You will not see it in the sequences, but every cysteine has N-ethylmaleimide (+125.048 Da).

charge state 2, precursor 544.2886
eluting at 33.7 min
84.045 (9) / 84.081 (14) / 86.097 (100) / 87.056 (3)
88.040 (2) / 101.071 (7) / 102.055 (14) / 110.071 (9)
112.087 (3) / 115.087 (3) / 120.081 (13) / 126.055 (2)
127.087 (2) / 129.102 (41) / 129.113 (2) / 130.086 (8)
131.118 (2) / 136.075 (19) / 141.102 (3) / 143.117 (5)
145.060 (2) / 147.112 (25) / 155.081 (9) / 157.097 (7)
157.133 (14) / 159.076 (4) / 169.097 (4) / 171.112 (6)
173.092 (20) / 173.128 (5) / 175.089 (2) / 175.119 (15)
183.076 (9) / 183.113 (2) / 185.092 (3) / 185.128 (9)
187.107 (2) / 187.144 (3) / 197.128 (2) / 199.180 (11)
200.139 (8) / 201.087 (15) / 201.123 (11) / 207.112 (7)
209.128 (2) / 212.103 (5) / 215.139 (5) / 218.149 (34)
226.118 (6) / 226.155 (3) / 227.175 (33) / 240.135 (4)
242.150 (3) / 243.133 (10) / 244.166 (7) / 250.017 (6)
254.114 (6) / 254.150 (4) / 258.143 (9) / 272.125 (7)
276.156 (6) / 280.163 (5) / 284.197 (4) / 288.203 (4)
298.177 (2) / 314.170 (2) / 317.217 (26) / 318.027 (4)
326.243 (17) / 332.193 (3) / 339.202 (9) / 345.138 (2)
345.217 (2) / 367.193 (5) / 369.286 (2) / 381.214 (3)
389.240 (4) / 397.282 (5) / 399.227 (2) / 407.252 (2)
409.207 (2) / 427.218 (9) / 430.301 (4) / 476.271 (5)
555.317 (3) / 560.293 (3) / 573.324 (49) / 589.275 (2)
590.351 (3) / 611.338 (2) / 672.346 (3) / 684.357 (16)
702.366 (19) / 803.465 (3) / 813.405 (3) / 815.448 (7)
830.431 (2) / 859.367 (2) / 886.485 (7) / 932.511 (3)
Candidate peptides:
1. EAALEPSLEK via the M+1 peak (confidence 0.90)
2. SGLQLEDTPK (confidence 0.05)
More than one sequence is compatible with the scan.
Chemical formula: C47H79N11O18
Bond coverage: 8 of 9
Measured neutral mass: 1086.563 Da (M+1 peak)
Residues the ladder does not order: E1-A2
Explained peaks (top candidate):
mz,ion
147.112,y1 +K
276.156,y2 +E
389.240,y3 +L
476.271,y4 +S
573.324,y5 +P
702.366,y6 +E
815.448,y7 +L
886.485,y8 +A
201.087,b2 +EA
272.125,b3 +A
129.102,y1-H2O
130.086,y1-NH3
258.143,y2-H2O
555.317,y5-H2O
684.357,y6-H2O
399.227,y7-H2O(2+)
183.076,b2-H2O
254.114,b3-H2O
367.193,b4-H2O
102.055,a1
173.092,a2
280.163,int(PSL-H2O)
298.177,int(PSL)
314.170,int(ALE)
427.218,int(LEPS)
84.045,Imm-E-H2O
84.081,Imm-K-NH3
86.097,Imm-L/I

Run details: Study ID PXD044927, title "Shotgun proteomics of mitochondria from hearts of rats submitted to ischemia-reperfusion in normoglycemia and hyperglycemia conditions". Organism(s): Rattus norvegicus. Sample conditions: material: cardiac mitochondria; treatment: ex vivo ischemia-reperfusion; medium: hyperglycemic Krebs-Henseleit buffer. Peptides were generated by digestion with trypsin. Instrument | Q Exactive HF.